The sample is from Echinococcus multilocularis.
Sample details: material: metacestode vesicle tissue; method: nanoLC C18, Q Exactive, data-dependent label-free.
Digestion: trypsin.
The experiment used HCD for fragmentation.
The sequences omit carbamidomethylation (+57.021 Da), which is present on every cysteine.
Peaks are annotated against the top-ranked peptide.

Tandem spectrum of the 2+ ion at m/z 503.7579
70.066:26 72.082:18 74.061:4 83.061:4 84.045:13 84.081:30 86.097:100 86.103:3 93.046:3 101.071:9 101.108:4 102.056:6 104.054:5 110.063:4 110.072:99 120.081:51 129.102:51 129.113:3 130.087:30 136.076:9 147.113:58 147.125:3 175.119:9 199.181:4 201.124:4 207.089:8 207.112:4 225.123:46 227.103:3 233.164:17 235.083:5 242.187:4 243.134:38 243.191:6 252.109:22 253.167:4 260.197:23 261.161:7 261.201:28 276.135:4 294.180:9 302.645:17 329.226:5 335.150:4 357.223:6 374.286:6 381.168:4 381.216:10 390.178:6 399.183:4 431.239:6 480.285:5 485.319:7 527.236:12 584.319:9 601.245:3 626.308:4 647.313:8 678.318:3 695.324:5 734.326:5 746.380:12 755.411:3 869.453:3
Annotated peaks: [(147.113, "y1"), (294.180, "y2"), (381.216, "y3"), (480.285, "y4"), (755.411, "y6"), (869.453, "y7"), (252.109, "b2"), (399.183, "b3"), (527.236, "b4"), (626.308, "b5"), (129.102, "y1-H2O"), (130.087, "y1-NH3"), (235.083, "b2-NH3"), (381.168, "b3-H2O"), (695.324, "b6-H2O"), (390.178, "int(NFQ)"), (72.082, "V immonium"), (84.045, "Q-NH3 immonium"), (84.081, "K-NH3 immonium"), (101.071, "Q immonium"), (101.108, "K immonium"), (110.072, "H immonium"), (120.081, "F immonium")]
Suggested sequence: HNFQVSFK
Confidence in the match: 0.99
Runners-up: -
Modifications: none | Calculated mass: 1005.5032 Da | Matched intensity: 49% | Backbone bonds with an ion: 7 of 7 | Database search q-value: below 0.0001 | Protein: Carbonic anhydrase (EmuJ_000535400, A0A068Y7B2) | Taxon: Echinococcus multilocularis | Precursor neutral mass: 1005.501 Da